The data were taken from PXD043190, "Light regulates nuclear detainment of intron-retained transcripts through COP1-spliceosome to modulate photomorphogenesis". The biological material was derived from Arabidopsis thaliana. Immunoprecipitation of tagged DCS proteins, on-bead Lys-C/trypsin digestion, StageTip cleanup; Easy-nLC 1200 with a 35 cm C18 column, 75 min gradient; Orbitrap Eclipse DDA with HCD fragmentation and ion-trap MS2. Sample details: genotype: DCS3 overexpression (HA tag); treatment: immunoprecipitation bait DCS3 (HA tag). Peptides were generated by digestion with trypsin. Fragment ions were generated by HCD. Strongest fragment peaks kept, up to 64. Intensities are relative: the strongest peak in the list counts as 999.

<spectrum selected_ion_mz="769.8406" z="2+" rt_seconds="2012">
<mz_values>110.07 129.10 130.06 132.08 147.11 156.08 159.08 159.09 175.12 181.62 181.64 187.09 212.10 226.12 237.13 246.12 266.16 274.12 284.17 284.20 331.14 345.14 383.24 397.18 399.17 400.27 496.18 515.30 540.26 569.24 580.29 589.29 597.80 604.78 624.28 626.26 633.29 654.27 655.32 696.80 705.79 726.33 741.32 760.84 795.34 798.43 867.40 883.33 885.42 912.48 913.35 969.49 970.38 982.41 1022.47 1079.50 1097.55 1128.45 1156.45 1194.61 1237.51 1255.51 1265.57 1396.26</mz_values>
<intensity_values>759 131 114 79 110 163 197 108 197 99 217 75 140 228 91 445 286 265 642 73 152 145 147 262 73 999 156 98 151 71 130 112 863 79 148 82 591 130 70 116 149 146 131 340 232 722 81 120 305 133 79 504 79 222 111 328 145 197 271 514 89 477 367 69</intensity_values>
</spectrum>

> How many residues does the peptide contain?
Peptide length = 14 residues.

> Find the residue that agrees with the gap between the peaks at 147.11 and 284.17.
The observed gap, 137.06, agrees with the residue mass of histidine (H), 137.06.

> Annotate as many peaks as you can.
  147.11 y1
  284.17 y2
  383.24 y3
  885.42 y8
  1022.47 y9
  1079.50 y10
  540.26 y10²⁺
  604.78 y11²⁺
  1265.57 y12
  633.29 y12²⁺
  726.33 y13²⁺
  274.12 b2
  331.14 b3
  654.27 b6
  913.35 b9
  970.38 b10
  1156.45 b11
  1255.51 b12
  696.80 b13²⁺
  129.10 y1-H2O
  266.16 y2-H2O
  867.40 y8-H2O
  624.28 y12-H2O²⁺
  1237.51 b12-H2O
  246.12 a2
  1128.45 a11
  760.84 p-H2O²⁺
  237.13 internal-VH
  110.07 imm. H
  159.09 imm. W

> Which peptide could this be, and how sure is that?
SWGEGHN[Deamidated]GSGWVHK
Est. probability: 0.90

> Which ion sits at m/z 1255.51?
m/z 1255.51 = b12; the first 12 residues (SWGEGHNGSGWV), charge 1+.

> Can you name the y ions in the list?
y1, y2, y3, y8, y9, y10, y11, y12 and y13.

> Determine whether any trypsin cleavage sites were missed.
None were missed.

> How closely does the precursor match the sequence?
Calculated m/z 769.8422 implies an error of -2.1 ppm.